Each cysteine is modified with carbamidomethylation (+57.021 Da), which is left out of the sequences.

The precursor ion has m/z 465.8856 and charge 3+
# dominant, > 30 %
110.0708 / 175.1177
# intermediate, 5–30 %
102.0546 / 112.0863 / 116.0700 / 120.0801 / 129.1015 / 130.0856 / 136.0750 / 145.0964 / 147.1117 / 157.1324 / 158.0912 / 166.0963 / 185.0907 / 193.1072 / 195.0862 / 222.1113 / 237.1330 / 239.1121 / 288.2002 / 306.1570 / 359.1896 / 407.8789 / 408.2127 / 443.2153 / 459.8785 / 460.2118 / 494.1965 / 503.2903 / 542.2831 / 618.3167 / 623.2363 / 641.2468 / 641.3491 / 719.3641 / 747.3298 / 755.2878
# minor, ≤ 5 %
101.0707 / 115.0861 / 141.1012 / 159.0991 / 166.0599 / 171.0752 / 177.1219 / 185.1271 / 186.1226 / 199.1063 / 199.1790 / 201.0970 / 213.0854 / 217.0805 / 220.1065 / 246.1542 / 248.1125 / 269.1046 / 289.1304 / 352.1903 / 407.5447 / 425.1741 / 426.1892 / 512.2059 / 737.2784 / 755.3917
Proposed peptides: {"HTADSENVVHMR": "99%"}
Intensity explained: 57%
Backbone bonds with an ion: 9 of 11
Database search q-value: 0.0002
Neutral mass: 1394.635 Da
Residues whose order the peaks leave open: H1-T2, A3-D4
Matched peaks:
E immonium: 102.0546
H immonium: 110.0708
R-NH3 immonium: 112.0863
y1-NH3: 158.0912
y1: 175.1177
internal-SE: 217.0805
y3²⁺: 222.1113
internal-VH: 237.1330
b2: 239.1121
internal-HM: 269.1046
y2-NH3: 289.1304
y2: 306.1570
b4: 425.1741
y3-NH3: 426.1892
y3: 443.2153
prec-H2O³⁺: 459.8785
prec-NH3³⁺: 460.2118
b5-H2O: 494.1965
b5: 512.2059
y4: 542.2831
b6-H2O: 623.2363
b6: 641.2468
y5: 641.3491
b7-H2O: 737.2784
b7: 755.2878
y6: 755.3917

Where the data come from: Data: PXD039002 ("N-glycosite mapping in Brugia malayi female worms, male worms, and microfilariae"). The origin of the sample is Brugia malayi. Conditions of this sample: material: microfilariae; time: microfilariae; treatment: PNGase F deglycosylation in 18O water; extract: total tryptic peptides (no enrichment). For digestion, trypsin was used. Data were collected with HCD fragmentation on Q Exactive.